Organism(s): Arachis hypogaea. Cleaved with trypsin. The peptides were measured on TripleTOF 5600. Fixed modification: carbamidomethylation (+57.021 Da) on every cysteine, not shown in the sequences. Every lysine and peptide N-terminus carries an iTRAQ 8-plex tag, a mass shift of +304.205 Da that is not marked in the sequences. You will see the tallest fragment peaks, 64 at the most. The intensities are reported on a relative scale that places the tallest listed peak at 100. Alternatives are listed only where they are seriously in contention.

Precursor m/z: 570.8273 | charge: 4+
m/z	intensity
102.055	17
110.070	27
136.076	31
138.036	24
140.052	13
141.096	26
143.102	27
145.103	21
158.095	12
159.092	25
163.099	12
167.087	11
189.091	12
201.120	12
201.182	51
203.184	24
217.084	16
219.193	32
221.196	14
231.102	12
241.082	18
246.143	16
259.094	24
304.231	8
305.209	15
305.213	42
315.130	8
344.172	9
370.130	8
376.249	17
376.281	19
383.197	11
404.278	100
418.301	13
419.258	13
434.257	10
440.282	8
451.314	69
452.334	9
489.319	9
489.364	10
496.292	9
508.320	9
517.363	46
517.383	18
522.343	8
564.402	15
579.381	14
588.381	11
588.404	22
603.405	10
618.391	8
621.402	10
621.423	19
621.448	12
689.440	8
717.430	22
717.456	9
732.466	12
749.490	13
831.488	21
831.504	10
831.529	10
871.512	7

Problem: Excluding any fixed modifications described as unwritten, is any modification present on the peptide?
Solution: Nope.

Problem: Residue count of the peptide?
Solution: The peptide is 15 residues long.

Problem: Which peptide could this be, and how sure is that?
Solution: {"VIAENLSEEEIQGLK": 0.99}

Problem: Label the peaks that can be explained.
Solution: y1 (451.31); y2 (564.40); y3 (621.42); y4 (749.49); b1 (404.28); b2 (517.36); b3 (588.40); b4 (717.46); b5 (831.49); y4-NH3 (732.47); a1 (376.28); a2 (489.36); int. AEN (315.13); imm(E) (102.06); tag ion (305.21)

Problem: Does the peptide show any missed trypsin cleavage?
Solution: Missed sites: 0.